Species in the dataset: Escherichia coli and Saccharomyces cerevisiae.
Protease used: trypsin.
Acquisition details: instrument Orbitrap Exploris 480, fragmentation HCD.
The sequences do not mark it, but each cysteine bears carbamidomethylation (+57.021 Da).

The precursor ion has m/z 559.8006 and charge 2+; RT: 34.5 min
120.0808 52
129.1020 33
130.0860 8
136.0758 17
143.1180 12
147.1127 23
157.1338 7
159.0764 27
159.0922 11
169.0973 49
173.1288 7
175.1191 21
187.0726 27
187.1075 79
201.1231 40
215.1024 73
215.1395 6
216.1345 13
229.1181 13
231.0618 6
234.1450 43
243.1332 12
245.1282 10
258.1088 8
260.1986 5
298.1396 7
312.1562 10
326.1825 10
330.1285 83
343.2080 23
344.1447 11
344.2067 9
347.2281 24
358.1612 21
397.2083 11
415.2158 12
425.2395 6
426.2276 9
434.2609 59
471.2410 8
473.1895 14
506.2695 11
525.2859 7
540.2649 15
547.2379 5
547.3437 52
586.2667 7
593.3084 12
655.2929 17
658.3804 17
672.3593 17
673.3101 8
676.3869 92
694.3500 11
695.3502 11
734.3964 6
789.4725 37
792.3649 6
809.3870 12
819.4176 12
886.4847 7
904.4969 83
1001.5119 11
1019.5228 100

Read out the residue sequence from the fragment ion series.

Neutral mass 1117.587 Da (precursor m/z 559.8006, 2+).

y ladder, read from the C-terminal end, beginning with water plus a proton (19.018):
y1 147.1127: +128.0949 = K
y2 234.1450: +87.0323 = S
y3 347.2281: +113.0831 = L/I
y4 434.2609: +87.0328 = S
y5 547.3437: +113.0828 = L/I
y6 676.3869: +129.0432 = E
y7 789.4725: +113.0856 = L/I
y8 904.4969: +115.0244 = D
y9 1019.5228: +115.0259 = D
Beyond the last y ion, up to the whole peptide (MH+): 99.07 = V

The b-ion series, read from the N-terminus, with a start of 1.007 (one proton):
b2 215.1024: +214.0951 = a gap that could be D + V
b3 330.1285: +115.0261 = D

The sequence assigned to this spectrum is VDDIELSLSK, and its computed mass is 1117.587 Da. The masses do not tell L from I, so that choice is not read from the ladders.

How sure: very high
Explained peaks: 147.1127 y1; 234.1450 y2; 347.2281 y3; 434.2609 y4; 547.3437 y5; 676.3869 y6; 789.4725 y7; 904.4969 y8; 1019.5228 y9; 215.1024 b2; 330.1285 b3; 129.1020 y1-H2O; 130.0860 y1-NH3; 216.1345 y2-H2O; 658.3804 y6-H2O; 886.4847 y8-H2O; 1001.5119 y9-H2O; 187.1075 a2; 173.1288 LS-CO internal; 201.1231 LS internal; 215.1395 IE-CO internal; 229.1181 DI internal; 231.0618 DD internal; 243.1332 IE internal; 344.1447 DDI internal; 358.1612 DIE internal; 471.2410 DIEL internal; 473.1895 DDIE internal